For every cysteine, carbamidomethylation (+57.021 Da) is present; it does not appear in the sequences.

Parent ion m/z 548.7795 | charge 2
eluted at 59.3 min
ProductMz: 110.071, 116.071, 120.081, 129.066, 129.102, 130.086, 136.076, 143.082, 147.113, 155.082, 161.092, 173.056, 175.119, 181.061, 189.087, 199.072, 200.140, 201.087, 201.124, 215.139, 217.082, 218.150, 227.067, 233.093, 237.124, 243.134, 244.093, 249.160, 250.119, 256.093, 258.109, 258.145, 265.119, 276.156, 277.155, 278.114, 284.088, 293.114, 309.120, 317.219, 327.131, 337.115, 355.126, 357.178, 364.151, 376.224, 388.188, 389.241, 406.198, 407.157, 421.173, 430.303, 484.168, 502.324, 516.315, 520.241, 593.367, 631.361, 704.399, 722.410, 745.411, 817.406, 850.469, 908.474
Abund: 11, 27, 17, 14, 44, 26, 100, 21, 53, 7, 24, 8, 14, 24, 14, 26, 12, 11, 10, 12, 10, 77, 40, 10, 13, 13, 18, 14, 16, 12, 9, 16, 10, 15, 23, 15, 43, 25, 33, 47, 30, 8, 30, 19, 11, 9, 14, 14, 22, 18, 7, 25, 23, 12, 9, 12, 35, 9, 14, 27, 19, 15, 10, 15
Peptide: STYNELIEK
Match confidence: secure
Runners-up: none found
Mods: none | Molecular formula: C48H77N11O18 | Monoisotopic mass: 1095.5448 Da | Precursor mass error: -0.3 ppm | Share of listed intensity explained: 30% | Cleavages seen: 7 of 8 | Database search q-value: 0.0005 | Source protein: DNA polymerase III PolC-type (polC, D5RFY0) | Location: 705-713 | Organism: Fusobacterium nucleatum | Observed mass: 1095.544 Da
Marked peaks: immonium Y = 136.08, y_1 = 147.11, y_1-H2O = 129.10, y_1-NH3 = 130.09, a_2 = 161.09, y_6 = 745.41, int NEL = 357.18, int YNE = 407.16, y_2-H2O = 258.15, y_7 = 908.47, y_2 = 276.16, b_2 = 189.09, y_3 = 389.24, int YNEL = 520.24, y_4 = 502.32, y_5 = 631.36

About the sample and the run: The origin of the sample is Fusobacterium nucleatum subsp. nucleatum ATCC 23726. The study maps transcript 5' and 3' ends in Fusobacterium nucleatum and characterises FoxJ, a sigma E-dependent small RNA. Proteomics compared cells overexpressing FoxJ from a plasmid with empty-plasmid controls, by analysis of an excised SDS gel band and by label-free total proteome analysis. Conditions of this sample: strain: ATCC 23726; material: cells; genome: NZ_CP028109.1. Peptides were produced with trypsin as the protease. The peptide ions were fragmented by HCD; the mass spectrometer was Orbitrap Fusion.